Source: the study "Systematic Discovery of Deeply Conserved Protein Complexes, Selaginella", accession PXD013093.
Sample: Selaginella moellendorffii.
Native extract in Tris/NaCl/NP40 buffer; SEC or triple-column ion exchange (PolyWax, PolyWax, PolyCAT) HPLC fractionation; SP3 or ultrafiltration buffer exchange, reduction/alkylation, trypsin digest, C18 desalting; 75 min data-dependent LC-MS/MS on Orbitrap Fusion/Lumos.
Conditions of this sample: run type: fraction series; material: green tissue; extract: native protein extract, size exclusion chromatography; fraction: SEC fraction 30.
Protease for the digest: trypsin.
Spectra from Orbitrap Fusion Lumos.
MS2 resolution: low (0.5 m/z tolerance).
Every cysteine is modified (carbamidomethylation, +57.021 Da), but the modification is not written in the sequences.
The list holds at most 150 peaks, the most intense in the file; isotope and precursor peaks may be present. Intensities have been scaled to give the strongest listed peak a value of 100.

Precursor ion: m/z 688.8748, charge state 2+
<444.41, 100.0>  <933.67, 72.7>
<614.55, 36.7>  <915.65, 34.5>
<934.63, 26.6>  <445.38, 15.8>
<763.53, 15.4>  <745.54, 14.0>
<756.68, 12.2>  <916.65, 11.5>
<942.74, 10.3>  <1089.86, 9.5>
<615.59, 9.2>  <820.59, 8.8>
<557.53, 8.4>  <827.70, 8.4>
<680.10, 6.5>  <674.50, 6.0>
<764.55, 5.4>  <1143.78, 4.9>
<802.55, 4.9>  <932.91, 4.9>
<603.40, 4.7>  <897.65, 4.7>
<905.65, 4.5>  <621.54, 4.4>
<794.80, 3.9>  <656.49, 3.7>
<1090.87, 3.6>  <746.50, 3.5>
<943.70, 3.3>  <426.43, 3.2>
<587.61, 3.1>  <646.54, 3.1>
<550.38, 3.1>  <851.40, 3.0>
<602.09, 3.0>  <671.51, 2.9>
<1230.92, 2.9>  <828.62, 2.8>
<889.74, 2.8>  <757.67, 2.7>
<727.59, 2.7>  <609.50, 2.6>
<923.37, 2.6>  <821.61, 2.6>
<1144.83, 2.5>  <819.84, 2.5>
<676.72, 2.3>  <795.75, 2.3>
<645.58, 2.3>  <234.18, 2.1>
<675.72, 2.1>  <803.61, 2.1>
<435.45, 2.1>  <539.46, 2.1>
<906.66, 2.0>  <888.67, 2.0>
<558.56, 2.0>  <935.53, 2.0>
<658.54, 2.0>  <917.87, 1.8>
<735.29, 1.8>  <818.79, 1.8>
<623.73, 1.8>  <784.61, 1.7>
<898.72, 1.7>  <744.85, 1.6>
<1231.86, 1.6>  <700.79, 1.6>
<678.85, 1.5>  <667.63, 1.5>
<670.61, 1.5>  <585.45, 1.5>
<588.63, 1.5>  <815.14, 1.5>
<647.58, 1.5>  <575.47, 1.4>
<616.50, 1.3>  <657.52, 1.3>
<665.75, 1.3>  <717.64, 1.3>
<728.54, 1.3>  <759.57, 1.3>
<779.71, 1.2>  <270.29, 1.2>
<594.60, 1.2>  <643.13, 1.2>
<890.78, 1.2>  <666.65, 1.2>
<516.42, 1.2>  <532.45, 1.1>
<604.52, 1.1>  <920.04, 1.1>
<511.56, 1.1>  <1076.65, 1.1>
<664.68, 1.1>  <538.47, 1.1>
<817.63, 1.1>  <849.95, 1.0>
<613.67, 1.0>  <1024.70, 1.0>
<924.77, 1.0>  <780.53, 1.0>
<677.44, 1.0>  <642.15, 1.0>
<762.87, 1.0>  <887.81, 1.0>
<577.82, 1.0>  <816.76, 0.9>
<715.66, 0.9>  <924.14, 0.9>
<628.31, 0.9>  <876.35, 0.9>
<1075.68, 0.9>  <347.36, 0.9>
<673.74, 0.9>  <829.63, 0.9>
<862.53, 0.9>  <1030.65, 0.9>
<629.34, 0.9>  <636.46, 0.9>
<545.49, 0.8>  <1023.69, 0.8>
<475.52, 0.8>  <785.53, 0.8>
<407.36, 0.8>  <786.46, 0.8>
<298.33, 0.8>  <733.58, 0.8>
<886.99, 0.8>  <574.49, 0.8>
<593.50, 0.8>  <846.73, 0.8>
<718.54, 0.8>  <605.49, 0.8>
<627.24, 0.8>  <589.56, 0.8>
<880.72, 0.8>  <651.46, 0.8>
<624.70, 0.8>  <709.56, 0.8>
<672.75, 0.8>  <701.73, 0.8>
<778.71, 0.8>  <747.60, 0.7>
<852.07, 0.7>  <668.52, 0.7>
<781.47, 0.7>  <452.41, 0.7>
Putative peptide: SSIFDAAAGIPLSK [0.99]
Elemental formula: C62H101N15O20
Theoretical neutral mass: 1375.7347 Da
Intensity explained: 76%
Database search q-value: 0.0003
Order not shown by the fragments: P11-L12
Identified fragments: 426.43 -> y4-H2O, 435.45 -> b4, 444.41 -> y4, 445.38 -> y4 iso1, 539.46 -> y5-H2O, 550.38 -> b5, 557.53 -> y5, 558.56 -> y5 iso1, 602.09 -> y12++, 603.40 -> b6-H2O, 604.52 -> b6-H2O iso1, 614.55 -> y6, 615.59 -> y6 iso1, 621.54 -> b6, 645.58 -> y13++, 674.50 -> b7-H2O, 680.10 -> precursor-H2O++, 745.54 -> b8-H2O, 746.50 -> b8-H2O iso1, 756.68 -> y8, 757.67 -> y8 iso1, 763.53 -> b8, 764.55 -> b8 iso1, 802.55 -> b9-H2O, 803.61 -> b9-H2O iso1, 820.59 -> b9, 821.61 -> b9 iso1, 827.70 -> y9, 828.62 -> y9 iso1, 905.65 -> a10, 915.65 -> b10-H2O, 916.65 -> b10-H2O iso1, 933.67 -> b10, 934.63 -> b10 iso1, 942.74 -> y10, 943.70 -> y10 iso1, 1089.86 -> y11, 1090.87 -> y11 iso1, 1143.78 -> b12, 1144.83 -> b12 iso1, 1230.92 -> b13, 1231.86 -> b13 iso1